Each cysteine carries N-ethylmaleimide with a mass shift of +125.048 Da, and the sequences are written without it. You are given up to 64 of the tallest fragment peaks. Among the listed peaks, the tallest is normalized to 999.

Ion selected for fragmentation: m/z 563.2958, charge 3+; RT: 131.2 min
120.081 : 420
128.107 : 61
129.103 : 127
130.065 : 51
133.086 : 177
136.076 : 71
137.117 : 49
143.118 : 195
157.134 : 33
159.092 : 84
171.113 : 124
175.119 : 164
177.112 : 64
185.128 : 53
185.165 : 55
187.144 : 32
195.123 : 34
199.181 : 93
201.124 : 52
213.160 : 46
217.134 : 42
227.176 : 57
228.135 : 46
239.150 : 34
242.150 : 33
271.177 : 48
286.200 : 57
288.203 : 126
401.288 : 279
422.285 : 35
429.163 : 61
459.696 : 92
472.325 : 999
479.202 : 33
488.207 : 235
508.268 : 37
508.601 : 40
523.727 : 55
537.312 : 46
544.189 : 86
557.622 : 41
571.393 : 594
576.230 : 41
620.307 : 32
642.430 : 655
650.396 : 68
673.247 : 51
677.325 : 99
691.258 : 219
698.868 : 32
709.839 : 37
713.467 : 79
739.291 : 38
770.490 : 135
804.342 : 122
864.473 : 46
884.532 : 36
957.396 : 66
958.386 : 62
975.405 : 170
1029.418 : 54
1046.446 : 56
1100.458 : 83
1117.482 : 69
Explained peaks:
y1+: 175.119
y2+: 288.203
y3+: 401.288
y4+: 472.325
y5+: 571.393
y5++: 286.200
y6+: 642.430
y7+: 713.467
y8+: 770.490
y9+: 884.532
b5+: 576.230
b6+: 691.258
b7+: 804.342
b9+: 975.405
b10+: 1046.446
b11+: 1117.482
y2-NH3+: 271.177
b6-H2O+: 673.247
b9-H2O+: 957.396
b9-NH3+: 958.386
b10-NH3+: 1029.418
b11-NH3+: 1100.458
a2+: 217.134
parent-NH3+++: 557.622
internal AV-CO: 143.118
internal AL-CO: 157.134
internal AV: 171.113
internal AL: 185.128
internal LL-CO: 199.181
internal LL: 227.176
internal LN: 228.135
internal AAV: 242.150
internal PSDE: 429.163
internal PSDED: 544.189
imm. F: 120.081
Call: FPSDEDLNGAAVALLR (near certain)
Elemental formula: C74H118N20O25
Intensity explained: 75%
Protein match: procollagen-proline 4-dioxygenase (PH4alphaEFB, Q9VA69)
Taxon: Drosophila melanogaster
Precursor neutral mass: 1686.866 Da

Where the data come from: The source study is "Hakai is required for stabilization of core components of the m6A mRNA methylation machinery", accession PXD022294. Organism: Drosophila melanogaster. Experimental condition: strain: S2R+; material: cells; silac mix: Hakai knockdown (heavy) vs lacZ control knockdown (light), forward. The proteins had been digested by trypsin. Spectra were acquired by HCD fragmentation; the instrument was Q Exactive Plus.